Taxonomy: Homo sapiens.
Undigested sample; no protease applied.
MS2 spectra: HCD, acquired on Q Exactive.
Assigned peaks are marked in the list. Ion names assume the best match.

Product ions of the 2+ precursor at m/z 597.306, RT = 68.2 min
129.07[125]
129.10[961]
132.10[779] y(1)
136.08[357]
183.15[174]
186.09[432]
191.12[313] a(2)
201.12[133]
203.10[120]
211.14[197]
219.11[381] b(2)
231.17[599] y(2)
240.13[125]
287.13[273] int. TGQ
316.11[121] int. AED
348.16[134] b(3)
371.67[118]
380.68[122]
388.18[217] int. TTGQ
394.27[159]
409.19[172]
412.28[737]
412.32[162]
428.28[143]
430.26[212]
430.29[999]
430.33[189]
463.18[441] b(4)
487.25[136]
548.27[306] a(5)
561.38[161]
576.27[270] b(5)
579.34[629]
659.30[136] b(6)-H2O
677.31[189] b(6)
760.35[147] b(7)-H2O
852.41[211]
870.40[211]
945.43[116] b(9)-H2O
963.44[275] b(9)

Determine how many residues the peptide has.
Residue count: 11.

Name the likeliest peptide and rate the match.
1) FAEDITTGQVL: 99%